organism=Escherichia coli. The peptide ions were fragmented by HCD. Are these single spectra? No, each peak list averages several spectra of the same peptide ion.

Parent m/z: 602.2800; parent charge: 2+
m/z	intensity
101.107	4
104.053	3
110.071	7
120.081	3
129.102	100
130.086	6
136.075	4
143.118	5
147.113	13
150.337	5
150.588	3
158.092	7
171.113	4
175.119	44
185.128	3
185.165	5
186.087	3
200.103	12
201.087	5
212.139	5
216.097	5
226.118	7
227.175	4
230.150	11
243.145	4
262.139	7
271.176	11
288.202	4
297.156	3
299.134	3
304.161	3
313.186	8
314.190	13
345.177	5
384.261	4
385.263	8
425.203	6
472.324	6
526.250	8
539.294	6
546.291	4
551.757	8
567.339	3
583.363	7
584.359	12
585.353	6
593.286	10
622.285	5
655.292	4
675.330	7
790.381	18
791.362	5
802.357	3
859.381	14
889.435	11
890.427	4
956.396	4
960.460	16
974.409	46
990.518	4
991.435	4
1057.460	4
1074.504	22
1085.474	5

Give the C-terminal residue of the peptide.
Lysine, written K.

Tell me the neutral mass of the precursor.
Multiplying (m/z − 1.00728) by 2 gives a neutral mass of 1202.545 Da.

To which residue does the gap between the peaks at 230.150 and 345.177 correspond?
Gap 115.027: aspartate (D), residue mass 115.027.

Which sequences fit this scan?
{"TKDGFETYDK": "99%"}

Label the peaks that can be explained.
- 147.113: y1
- 262.139: y2
- 425.203: y3
- 526.250: y4
- 655.292: y5
- 802.357: y6
- 859.381: y7
- 974.409: y8
- 551.757: y9 2+
- 230.150: b2
- 345.177: b3
- 129.102: y1-H2O
- 130.086: y1-NH3
- 956.396: y8-H2O
- 1085.474: y9-NH3
- 212.139: b2-H2O
- 101.107: K immonium
- 120.081: F immonium
- 136.075: Y immonium

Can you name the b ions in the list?
b2 and b3.

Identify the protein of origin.
Iron uptake system component EfeO (efeO, P0AB24), residues 336 to 345.

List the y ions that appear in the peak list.
y1, y2, y3, y4, y5, y6, y7, y8 and y9.